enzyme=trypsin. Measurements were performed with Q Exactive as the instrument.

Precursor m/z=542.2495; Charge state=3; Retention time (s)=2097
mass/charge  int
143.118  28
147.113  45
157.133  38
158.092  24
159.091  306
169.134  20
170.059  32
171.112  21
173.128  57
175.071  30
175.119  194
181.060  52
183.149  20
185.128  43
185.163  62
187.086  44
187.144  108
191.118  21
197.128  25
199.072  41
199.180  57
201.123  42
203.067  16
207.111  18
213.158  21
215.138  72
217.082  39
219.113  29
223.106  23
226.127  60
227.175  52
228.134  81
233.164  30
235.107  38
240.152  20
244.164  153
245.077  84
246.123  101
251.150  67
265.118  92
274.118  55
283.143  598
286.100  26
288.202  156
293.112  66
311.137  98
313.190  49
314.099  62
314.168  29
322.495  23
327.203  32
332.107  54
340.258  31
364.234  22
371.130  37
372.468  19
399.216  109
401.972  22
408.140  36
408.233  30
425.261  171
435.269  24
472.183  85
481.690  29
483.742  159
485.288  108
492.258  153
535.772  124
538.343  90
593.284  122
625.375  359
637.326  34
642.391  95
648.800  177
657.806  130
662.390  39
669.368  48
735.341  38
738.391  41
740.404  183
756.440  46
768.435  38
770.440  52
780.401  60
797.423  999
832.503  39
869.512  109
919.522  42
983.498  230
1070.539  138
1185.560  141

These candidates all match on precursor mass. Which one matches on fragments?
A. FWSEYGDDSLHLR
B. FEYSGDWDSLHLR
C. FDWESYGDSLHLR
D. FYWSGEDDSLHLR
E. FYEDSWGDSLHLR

E; FYEDSWGDSLHLR. Per candidate, the matched b and y ions number 7 for A, 9 for B, 9 for C, 9 for D and 17 for E.

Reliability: 99%
Peak assignments:
158.092,y1-NH3
159.091,imm(W)
173.128,internal SL-CO
175.071,internal DS-CO
175.119,y1
201.123,internal SL
203.067,internal DS
217.082,internal ED-CO
245.077,internal ED
246.123,internal SW-CO
251.150,internal LH
265.118,internal YE-CO
274.118,internal SW
283.143,a2
288.202,y2
293.112,internal YE
311.137,b2
313.190,y5²⁺
314.099,internal EDS-H2O
332.107,internal EDS
364.234,internal LHL
399.216,y7²⁺
408.140,internal YED
408.233,y3-NH3
425.261,y3
483.742,y8-NH3²⁺
492.258,y8²⁺
535.772,y9²⁺
538.343,y4
593.284,y10²⁺
625.375,y5
648.800,y11-H2O²⁺
657.806,y11²⁺
740.404,y6
780.401,y7-NH3
797.423,y7
983.498,y8
1070.539,y9
1185.560,y10